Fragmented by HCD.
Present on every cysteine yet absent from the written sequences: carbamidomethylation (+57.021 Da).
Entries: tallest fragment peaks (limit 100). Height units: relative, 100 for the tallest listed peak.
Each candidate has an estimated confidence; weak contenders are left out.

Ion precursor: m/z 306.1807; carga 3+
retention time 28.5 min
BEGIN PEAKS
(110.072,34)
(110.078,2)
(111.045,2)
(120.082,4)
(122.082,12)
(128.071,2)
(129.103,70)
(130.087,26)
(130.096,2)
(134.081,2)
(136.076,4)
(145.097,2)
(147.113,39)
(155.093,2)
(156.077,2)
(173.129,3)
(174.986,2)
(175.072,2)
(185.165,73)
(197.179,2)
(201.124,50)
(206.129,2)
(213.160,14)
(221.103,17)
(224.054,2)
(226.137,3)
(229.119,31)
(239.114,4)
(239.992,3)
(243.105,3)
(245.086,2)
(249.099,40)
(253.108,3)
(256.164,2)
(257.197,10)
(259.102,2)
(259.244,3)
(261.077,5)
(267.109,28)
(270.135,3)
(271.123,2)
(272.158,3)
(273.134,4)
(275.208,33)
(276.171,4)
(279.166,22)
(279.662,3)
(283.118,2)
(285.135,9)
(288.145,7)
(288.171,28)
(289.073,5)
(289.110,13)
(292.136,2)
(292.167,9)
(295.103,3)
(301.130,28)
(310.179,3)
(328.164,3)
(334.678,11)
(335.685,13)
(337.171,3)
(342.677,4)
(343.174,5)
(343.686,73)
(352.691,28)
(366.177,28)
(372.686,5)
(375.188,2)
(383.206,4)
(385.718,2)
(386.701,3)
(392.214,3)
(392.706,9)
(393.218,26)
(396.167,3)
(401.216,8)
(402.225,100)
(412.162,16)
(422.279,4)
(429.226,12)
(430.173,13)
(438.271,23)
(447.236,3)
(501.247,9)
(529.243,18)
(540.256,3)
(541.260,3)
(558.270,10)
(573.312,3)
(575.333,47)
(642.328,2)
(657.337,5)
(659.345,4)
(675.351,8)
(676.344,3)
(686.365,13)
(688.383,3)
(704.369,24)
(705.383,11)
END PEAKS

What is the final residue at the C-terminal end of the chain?
K, lysine.

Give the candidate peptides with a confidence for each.
  LVEHYKK: 99%

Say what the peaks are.
y1	147.113
y2	275.208
y3	438.271
y4	575.333
y4^2	288.171
y5	704.369
y5^2	352.691
y6^2	402.225
b2	213.160
b5	642.328
b6^2	385.718
y1-H2O	129.103
y1-NH3	130.087
y2-H2O	257.197
y5-H2O	686.365
y5-H2O^2	343.686
y6-H2O^2	393.218
a2	185.165
internal-VE-CO	201.124
internal-VE	229.119
internal-EH-CO	239.114
internal-EH-H2O	249.099
internal-EH	267.109
internal-HY-CO	273.134
internal-YK	292.167
internal-HY	301.130
internal-VEH	366.177
internal-EHY-H2O	412.162
internal-HYK	429.226
internal-EHY	430.173
internal-VEHY	529.243
internal-EHYK	558.270
immonium H	110.072
immonium Y	136.076

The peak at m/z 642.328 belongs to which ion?
Peak m/z 642.328 -> b5: the first 5 residues (LVEHY), charge 1+.